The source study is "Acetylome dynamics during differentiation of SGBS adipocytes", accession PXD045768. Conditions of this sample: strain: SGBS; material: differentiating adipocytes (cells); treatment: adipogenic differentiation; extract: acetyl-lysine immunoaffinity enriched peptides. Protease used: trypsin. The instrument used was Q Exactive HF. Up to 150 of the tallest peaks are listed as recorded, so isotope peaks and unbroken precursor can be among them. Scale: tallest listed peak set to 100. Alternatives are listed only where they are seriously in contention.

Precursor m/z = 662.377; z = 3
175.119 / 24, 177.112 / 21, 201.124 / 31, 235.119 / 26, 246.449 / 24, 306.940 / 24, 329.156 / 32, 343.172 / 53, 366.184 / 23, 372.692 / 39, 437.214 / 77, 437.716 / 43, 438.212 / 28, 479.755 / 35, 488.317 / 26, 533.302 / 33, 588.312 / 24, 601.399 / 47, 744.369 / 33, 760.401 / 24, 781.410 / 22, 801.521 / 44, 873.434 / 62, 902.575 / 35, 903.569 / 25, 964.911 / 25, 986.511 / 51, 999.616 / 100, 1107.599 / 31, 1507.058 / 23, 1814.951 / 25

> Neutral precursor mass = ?
1984.109 Da, which is the difference m/z − 1.00728 multiplied by 3.

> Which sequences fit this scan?
- DLHLHQEIPTSLLILSR (very strong, 99%)

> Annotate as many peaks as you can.
y(1)	175.12
a(2)	201.12
b(3)	366.18
b(6) 2+	372.69
b(7) 2+	437.21
b(7) 2+ M+1	437.72
y(4)	488.32
y(5)	601.40
b(6)	744.37
y(7)	801.52
b(7)	873.43
y(8)	902.58
b(8)	986.51
y(9)	999.62

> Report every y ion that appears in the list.
y1, y4, y5, y7, y8 and y9.

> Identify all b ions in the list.
b3, b6, b7 and b8.